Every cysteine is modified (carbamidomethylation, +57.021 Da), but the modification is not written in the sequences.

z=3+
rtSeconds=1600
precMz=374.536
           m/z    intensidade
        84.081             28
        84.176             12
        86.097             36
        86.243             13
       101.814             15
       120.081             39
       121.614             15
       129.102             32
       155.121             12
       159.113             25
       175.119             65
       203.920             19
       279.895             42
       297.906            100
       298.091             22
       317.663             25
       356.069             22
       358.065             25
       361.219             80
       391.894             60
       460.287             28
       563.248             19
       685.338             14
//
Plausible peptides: {"GFKDDVVSVR": "strong, 90%"}
Elemental formula: C49H80N14O16 | Monoisotopic mass: 1120.5877 Da | From protein: Importin N-terminal domain-containing protein (ASPBRDRAFT_56481, A0A1L9UGB0) | Protein positions: 187-196
Ion assignments: 84.081 = K-NH3 immonium, 120.081 = F immonium, 175.119 = y1, 361.219 = y3, 460.287 = y4, 563.248 = b5

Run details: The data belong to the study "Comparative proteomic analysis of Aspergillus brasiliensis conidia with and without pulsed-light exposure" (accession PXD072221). Species of origin: Aspergillus brasiliensis CBS 101740. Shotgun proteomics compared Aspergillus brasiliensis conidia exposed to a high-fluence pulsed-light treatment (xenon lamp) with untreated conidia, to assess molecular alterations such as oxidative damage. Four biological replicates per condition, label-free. Sample conditions: strain: CBS 101740; material: conidia; treatment: untreated control; dose: 0 J/cm2. Enzymatic digestion was performed using trypsin. Data were collected on Q Exactive HF.